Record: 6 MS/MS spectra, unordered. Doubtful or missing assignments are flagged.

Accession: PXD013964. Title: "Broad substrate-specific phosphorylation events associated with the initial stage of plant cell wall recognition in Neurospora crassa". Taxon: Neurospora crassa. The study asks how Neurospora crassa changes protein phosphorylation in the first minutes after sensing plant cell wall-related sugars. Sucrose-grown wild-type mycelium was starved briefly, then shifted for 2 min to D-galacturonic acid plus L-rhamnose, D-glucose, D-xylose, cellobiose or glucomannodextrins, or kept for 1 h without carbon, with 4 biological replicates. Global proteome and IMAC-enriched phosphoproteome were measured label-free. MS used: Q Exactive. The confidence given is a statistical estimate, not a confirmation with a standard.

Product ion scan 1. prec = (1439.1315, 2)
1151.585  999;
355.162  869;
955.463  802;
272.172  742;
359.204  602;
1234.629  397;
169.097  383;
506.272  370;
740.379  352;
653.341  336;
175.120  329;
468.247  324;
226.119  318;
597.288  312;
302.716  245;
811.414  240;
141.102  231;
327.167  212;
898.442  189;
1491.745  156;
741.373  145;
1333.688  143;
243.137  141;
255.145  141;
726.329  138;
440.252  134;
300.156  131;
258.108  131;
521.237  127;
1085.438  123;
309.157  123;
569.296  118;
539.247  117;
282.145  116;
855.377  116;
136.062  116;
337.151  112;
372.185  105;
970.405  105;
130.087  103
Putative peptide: no peptide assigned

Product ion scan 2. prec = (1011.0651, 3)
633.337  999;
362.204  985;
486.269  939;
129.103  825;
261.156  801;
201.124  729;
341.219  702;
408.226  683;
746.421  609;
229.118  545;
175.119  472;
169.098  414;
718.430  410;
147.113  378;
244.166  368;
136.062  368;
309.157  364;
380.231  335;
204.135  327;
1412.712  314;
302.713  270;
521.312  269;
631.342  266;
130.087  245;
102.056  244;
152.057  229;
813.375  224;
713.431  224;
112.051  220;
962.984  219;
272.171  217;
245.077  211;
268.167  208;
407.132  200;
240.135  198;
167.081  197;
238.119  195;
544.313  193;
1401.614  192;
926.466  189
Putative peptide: no peptide assigned

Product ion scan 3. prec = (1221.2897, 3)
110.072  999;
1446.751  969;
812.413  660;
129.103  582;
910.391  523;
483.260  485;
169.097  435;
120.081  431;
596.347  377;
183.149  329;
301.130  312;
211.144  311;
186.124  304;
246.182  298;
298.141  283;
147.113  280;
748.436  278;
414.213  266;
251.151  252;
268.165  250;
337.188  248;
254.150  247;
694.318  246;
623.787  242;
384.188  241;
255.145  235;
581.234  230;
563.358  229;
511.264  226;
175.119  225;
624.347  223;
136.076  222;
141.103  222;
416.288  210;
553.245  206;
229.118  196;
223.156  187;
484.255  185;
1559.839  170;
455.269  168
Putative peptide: unidentified

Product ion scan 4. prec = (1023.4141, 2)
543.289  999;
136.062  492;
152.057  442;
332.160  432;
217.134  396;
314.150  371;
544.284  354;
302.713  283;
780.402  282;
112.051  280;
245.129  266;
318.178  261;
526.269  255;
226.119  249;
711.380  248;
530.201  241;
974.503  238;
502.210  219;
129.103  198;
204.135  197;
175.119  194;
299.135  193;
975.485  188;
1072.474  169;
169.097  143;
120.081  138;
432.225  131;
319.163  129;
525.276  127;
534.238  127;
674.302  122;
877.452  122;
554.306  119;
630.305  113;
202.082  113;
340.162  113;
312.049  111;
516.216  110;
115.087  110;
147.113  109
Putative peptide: unidentified

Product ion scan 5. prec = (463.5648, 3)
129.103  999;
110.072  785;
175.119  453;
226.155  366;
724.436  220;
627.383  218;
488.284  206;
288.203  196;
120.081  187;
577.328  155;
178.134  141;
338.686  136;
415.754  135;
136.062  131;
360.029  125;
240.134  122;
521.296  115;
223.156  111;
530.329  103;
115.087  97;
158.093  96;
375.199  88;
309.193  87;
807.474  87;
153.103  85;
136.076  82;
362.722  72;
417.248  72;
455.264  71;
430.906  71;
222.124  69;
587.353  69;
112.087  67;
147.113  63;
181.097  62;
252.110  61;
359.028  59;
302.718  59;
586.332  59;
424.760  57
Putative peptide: no peptide assigned

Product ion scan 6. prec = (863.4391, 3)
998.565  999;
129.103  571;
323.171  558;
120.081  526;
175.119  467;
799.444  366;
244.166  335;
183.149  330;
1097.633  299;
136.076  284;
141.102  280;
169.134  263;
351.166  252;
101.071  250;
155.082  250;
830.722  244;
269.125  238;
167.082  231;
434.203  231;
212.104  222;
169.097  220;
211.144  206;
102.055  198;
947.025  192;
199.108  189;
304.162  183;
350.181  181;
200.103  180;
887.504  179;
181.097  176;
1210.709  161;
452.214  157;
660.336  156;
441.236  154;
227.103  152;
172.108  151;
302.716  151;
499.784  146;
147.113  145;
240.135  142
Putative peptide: no peptide assigned